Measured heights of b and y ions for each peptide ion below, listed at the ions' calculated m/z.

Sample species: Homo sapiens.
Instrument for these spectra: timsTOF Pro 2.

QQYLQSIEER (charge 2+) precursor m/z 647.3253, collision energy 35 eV
257.124	21 = b2
304.162	17 = y2
420.188	4 = b3
433.204	60 = y3
533.272	14 = b4
546.288	25 = y4
633.320	97 = y5
661.330	12 = b5
748.362	11 = b6
761.379	96 = y6
874.463	80 = y7
1037.526	100 = y8
1165.585	12 = y9

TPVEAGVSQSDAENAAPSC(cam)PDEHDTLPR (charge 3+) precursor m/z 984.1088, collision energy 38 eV
486.303	34 = y4
498.256	32 = b5
555.277	100 = b6
712.317	60 = y12++
738.389	47 = y6
741.378	49 = b8
1041.445	54 = y19++
1079.512	30 = y9
1142.532	47 = b12
1227.035	52 = y23++
1233.011	32 = b24++
1327.075	50 = y25++

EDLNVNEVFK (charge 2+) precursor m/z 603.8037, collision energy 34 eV
294.181	56 = y2
393.250	36 = y3
472.204	38 = b4
522.292	53 = y4
571.272	52 = b5
636.335	100 = y5
685.315	40 = b6
735.404	72 = y6
849.446	4 = y7
962.531	41 = y8
1077.557	34 = y9

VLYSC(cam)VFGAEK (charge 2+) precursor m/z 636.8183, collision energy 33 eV
376.223	77 = b3
404.214	71 = y4
551.282	100 = y5
623.286	39 = b5
650.351	19 = y6
722.354	76 = b6
810.381	40 = y7
897.413	32 = y8
1060.477	60 = y9

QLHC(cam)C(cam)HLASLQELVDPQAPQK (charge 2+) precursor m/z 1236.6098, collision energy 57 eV
443.261	19 = y4
668.373	59 = y6
699.270	100 = b5
783.400	74 = y7
949.413	64 = b7
995.552	47 = y9

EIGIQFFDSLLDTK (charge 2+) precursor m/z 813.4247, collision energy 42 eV
300.155	100 = b3
363.187	18 = y3
413.239	56 = b4
476.271	30 = y4
676.388	10 = y6
688.366	48 = b6
791.415	59 = y7
938.483	12 = y8
950.462	26 = b8
1085.551	75 = y9
1213.610	68 = y10
1383.715	60 = y12

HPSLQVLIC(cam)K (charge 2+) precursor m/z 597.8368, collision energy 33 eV
307.143	30 = y2
420.228	34 = y3
533.312	36 = y4
563.294	100 = b5
632.380	18 = y5
662.362	30 = b6
760.439	38 = y6
775.446	7 = b7
888.530	22 = b8
960.555	30 = y8
1057.607	28 = y9